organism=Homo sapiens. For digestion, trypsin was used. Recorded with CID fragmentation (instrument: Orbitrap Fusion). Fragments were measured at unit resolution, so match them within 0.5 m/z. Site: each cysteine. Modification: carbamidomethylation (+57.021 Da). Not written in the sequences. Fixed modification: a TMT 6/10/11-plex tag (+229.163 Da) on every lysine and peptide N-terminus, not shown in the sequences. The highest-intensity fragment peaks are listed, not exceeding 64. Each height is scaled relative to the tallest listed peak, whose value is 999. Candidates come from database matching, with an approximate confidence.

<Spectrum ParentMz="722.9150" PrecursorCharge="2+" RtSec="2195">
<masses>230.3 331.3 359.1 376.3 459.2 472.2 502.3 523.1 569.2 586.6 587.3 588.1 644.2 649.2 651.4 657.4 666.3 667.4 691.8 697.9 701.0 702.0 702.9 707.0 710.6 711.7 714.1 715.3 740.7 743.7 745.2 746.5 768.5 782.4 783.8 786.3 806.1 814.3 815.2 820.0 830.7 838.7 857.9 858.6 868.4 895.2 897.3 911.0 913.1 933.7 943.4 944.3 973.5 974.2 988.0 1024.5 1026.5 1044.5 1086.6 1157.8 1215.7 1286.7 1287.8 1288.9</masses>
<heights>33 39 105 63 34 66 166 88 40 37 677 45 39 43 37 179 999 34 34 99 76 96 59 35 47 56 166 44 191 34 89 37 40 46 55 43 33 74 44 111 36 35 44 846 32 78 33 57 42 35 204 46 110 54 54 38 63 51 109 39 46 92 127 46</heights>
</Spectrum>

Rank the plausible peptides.
1) EIDGGLETLRL: 0.99

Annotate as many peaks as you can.
502.3 -> y4 | 858.6 -> y8 | 973.5 -> y9 +D | 1086.6 -> y10 +I | 359.1 -> b1 +E | 472.2 -> b2 +I | 587.3 -> b3 +D | 644.2 -> b4 +G | 814.3 -> b6 +GL | 943.4 -> b7 +E | 1044.5 -> b8 +T | 657.4 -> b10^2+ +LR | 569.2 -> b3-H2O | 1026.5 -> b8-H2O | 331.3 -> a1 | 714.1 -> p-H2O^2+ | 588.1 -> b3 M+1 | 815.2 -> b6 M+1 | 944.3 -> b7 M+1

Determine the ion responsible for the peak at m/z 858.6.
That's y8 at m/z 858.6, in other words the last 8 residues (GGLETLRL), charge 1+.

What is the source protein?
Electron transfer flavoprotein subunit beta (ETFB, P38117), residues 165 to 175.